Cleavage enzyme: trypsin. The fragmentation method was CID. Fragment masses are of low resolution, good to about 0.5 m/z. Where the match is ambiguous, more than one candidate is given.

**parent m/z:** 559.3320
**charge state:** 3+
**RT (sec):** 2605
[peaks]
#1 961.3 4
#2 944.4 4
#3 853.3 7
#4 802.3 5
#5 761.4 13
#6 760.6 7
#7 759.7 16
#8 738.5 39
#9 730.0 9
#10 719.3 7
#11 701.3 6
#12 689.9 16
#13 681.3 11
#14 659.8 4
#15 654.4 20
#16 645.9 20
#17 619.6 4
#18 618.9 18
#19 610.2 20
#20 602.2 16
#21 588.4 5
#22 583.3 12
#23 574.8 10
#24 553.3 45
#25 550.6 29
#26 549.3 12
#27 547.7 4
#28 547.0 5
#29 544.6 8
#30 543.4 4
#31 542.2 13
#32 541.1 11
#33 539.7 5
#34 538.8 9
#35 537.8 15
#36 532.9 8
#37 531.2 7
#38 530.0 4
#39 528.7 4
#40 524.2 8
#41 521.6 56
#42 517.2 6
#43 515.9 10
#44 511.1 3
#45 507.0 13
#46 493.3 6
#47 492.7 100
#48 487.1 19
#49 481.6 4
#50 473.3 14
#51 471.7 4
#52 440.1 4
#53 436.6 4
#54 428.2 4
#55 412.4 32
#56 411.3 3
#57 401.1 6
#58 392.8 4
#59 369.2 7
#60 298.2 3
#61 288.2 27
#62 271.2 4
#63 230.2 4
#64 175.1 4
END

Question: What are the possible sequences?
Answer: [Acetyl]-ASPAAASVRPPRPK[TMT6plex] (prob. 99%)

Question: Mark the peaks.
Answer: 473.3 [y2], 412.4 [y5^2], 583.3 [y8^2], 618.9 [y9^2], 654.4 [y10^2], 689.9 [y11^2], 738.5 [y12^2], 492.7 [y12^3], 521.6 [y13^3], 298.2 [b3], 369.2 [b4], 440.1 [b5], 524.2 [b11^2], 602.2 [b12^2], 493.3 [b6-18], 553.3 [precursor-18^3]

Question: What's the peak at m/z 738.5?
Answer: m/z 738.5 is assigned as y12^2, that is, the last 12 residues (PAAASVRPPRPK), charge 2+.

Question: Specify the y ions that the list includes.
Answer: y2, y5, y8, y9, y10, y11, y12 and y13.

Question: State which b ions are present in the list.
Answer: b3, b4, b5, b11 and b12.

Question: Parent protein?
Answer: PRKR-interacting protein 1 (Prkrip1, Q9CWV6), residues 2 to 15.